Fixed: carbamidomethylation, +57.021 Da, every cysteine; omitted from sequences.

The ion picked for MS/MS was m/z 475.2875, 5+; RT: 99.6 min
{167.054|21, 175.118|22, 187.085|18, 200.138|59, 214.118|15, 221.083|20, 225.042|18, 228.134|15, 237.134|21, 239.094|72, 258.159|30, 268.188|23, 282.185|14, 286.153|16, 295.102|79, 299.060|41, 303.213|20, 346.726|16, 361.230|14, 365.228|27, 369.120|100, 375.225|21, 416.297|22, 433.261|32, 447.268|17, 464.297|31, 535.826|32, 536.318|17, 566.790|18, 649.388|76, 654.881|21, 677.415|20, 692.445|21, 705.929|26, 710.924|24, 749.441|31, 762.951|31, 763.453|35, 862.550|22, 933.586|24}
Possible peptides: {"KVHVVWVNIGGLHAAVYLLKR": "near certain, 99%"}
Precursor mass error: +0.3 ppm; Intensity explained: 57%; Backbone bonds with an ion: 14 of 20; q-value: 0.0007
Marked peaks: y1+ (175.12), y3-NH3++ (200.14), internal VN (214.12), internal NI (228.13), internal VH (237.13), internal VW-CO (258.16), b5++ (282.19), internal VW (286.15), y2+ (303.21), y5++ (346.73), b3+ (365.23), b6++ (375.23), y3+ (416.30), y12+++ (433.26), b4-NH3+ (447.27), b4+ (464.30), y9++ (535.83), y12++ (649.39), y5+ (692.45), y13++ (705.93), b6+ (749.44), y14++ (762.95), y14++ isotope (763.45), y7+ (862.55), y8+ (933.59)

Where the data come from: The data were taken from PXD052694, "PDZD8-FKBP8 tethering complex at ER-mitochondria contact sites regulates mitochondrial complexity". The specimen is from Mus musculus. Proximity labeling with TurboID knocked into the endogenous Pdzd8 locus of mouse Neuro2a cells was used to identify proteins near PDZD8 at ER-mitochondria contact sites. Cells were labeled with biotin and biotinylated peptides were enriched and identified by LC-MS/MS. Experimental condition: strain: Neuro2a; material: cells; genotype: Pdzd8-V5-TurboID knock-in; treatment: biotin; dose: 50 µM; time: 30 min; medium: DMEM complete; extract: streptavidin-enriched biotinylated peptides. Digestion protease: trypsin. Instrument used: Q Exactive.